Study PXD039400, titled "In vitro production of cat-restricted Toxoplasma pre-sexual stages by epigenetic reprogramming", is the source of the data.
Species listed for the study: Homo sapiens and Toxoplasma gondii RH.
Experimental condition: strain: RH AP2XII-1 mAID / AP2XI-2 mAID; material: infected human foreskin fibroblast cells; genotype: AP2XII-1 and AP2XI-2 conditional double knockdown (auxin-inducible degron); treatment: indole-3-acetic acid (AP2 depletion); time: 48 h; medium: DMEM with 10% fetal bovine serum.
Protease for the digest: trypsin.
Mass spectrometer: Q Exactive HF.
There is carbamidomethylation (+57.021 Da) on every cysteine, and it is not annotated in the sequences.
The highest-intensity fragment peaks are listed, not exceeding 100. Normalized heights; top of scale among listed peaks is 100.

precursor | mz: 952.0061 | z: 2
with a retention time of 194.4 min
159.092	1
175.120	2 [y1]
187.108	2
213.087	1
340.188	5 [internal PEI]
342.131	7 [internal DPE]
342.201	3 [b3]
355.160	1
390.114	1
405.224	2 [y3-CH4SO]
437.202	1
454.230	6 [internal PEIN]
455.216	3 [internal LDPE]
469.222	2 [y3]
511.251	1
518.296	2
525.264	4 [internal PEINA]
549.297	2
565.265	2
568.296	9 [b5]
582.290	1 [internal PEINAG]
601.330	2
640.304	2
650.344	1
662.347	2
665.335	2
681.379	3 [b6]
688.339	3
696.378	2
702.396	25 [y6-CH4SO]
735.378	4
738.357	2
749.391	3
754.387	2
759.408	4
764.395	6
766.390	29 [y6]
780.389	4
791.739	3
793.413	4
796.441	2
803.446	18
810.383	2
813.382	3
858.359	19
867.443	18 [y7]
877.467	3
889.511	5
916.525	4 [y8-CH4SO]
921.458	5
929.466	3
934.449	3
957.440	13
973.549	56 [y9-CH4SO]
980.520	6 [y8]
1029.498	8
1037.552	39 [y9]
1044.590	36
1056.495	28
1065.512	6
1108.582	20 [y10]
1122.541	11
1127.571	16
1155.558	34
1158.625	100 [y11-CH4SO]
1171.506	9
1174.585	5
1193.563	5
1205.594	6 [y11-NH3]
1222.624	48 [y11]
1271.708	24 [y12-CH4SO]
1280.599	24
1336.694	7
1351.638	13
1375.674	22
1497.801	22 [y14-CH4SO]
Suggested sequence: LLDPEINAGLTPTVFM(ox)R, probability 99%
Mods: oxidation on M16 | Chemical formula: C85H139N21O26S | Error: +2.9 ppm | Matched intensity: 55% | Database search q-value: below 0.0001 | Species: Toxoplasma gondii | Order not shown by the fragments: L1-D3, P4-E5, P12-V14, F15-M16
Another precursor seems to contribute: RVEEDNDVVVWAEGNEMIVM(ox)GATAAK/3 at m/z 950.46, with 518.296 [y6] | 764.395 [y8] | 858.359 [b7] | 1056.495 [b9] | 1155.558 [b10]